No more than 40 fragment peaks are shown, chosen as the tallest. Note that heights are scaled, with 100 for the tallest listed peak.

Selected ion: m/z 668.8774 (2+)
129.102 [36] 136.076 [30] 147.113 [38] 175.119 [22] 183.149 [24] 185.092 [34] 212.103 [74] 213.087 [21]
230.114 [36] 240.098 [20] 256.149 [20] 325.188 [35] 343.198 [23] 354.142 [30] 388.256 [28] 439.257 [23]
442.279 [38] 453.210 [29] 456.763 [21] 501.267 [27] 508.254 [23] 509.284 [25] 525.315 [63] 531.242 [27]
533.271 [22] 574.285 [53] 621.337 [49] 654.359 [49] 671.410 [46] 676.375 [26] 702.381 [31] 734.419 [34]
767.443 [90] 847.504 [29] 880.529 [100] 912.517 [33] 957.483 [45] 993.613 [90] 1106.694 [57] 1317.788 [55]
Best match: [Gln->pyro-Glu]-QIISPIKPDTGGK (confidence 90%)
Chemical formula: C60H101N15O19
Explained intensity: 14%
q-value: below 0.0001
Protein match: Dynein heavy chain tail domain-containing protein (g.7483, A0A1B6F4I7)
Observed mass: 1335.740 Da
Order not fixed by the main ion series: Q1-S4, P5-I6, P8-G12
Fragment annotation:
ion	m/z
y1-H2O	129.102
y1	147.113
y9²⁺	456.763
y6	574.285
y7	702.381
y9	912.517
Probably co-isolated: QTIILLEHQLK (2+), giving b2 230.114, b3 343.198, y3 388.256, y4 525.315, y5 654.359, y6 767.443, y7 880.529, y8 993.613, y9 1106.694

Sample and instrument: Sample conditions: organism: Cuerna striata; material: spermatostyles (pooled from several males); extract: SDS-PAGE gel slice, in-gel tryptic digest; fraction: gel slice 2. The proteins underwent trypsin digestion. Source instrument: Orbitrap Fusion Lumos.